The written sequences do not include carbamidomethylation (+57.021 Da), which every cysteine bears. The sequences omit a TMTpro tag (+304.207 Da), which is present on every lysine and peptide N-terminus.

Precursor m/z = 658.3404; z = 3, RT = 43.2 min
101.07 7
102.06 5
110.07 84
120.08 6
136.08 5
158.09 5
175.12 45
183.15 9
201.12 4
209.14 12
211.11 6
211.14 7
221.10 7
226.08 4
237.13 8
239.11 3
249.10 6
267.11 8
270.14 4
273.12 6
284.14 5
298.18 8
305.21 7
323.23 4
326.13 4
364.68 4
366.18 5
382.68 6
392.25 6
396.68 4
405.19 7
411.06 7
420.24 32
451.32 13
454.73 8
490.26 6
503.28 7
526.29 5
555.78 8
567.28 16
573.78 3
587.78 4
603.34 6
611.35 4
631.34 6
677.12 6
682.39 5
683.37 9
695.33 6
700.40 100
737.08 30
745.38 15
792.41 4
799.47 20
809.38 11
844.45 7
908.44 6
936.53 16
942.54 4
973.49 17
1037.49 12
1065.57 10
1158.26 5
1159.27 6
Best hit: N(deam)M(ox)QNVEHVPLSLDR
Confidence: almost certain, 99%
Modified residues: deamidation on N1 and oxidation on M2
Chemical formula: C77[13C]7H138N22[15N]2O28S
Theoretical neutral mass: 1972.0009 Da
Intensity explained: 77%
Protein match: Proteasome subunit beta type-1 (PSMB1, P20618)
Protein positions: 185-198
Protein's organism: Homo sapiens
Precursor neutral mass: 1971.999 Da
Marked peaks: {"101.07": "Imm-Q", "102.06": "Imm-E", "110.07": "Imm-H", "158.09": "y1-NH3", "175.12": "y1", "183.15": "int PL-CO", "201.12": "int LS", "209.14": "int HV-CO", "211.14": "int PL", "237.13": "int HV", "239.11": "int EH-CO", "249.10": "int EH-H2O", "267.11": "int EH", "273.12": "y2-NH3", "298.18": "int PLS", "305.21": "whole tag", "366.18": "int VEH", "392.25": "a1", "420.24": "b1", "490.26": "y4", "503.28": "b2-CH4SO", "526.29": "int PLSLD", "567.28": "b2", "587.78": "b7(2+)", "603.34": "y5", "631.34": "b3-CH4SO", "682.39": "y6-H2O", "683.37": "y6-NH3", "695.33": "b3", "700.40": "y6", "745.38": "b4-CH4SO", "799.47": "y7", "809.38": "b4", "844.45": "b5-CH4SO", "908.44": "b5", "936.53": "y8", "973.49": "b6-CH4SO", "1037.49": "b6", "1065.57": "y9"}

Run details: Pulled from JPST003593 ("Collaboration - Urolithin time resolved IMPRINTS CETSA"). Species sampled: Homo sapiens. The peptides result from digestion with trypsin. Measured on Q Exactive (HCD).